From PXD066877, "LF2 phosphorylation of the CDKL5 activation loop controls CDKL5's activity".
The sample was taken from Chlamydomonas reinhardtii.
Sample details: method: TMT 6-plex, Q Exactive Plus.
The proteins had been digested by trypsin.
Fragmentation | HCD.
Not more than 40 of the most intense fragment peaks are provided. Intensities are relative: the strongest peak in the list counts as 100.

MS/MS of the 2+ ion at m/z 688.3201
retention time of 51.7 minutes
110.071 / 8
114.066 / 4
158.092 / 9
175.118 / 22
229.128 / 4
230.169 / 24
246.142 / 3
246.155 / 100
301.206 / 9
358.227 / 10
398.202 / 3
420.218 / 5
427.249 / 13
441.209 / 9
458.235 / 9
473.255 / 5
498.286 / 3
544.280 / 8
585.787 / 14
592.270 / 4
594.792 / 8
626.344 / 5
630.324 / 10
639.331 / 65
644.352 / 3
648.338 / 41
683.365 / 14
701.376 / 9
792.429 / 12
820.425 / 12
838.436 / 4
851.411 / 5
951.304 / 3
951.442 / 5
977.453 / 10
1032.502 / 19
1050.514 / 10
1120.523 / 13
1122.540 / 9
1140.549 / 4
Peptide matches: {"[TMT6plex]-AGS[Phospho]AGAGHPDAR": 0.99}
PTMs: a TMT 6/10/11-plex tag on the N-terminus and phosphorylation on S3
Bonds covered: 6 of 11
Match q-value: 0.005
Source protein: C2 domain-containing protein (CHLRE_06g254850v5, A0A2K3DM86)
Protein positions: 1218-1229
Organism: Chlamydomonas reinhardtii
Peak annotations:
m/z 175.118: y1 +R
m/z 246.155: y2 +A
m/z 458.235: y4 +PD
m/z 851.411: y9
m/z 301.206: b1 +[TMT6plex]-A
m/z 358.227: b2 +G
m/z 158.092: y1-17
m/z 229.128: y2-17
m/z 441.209: y4-17
m/z 977.453: y11-98
m/z 427.249: b3-98
m/z 498.286: b4-98
m/z 626.344: b6-98
m/z 683.365: b7-98
m/z 820.425: b8-98
m/z 1032.502: b10-98
m/z 639.331: p-98^2+
m/z 110.071: H immonium
m/z 230.169: cleaved tag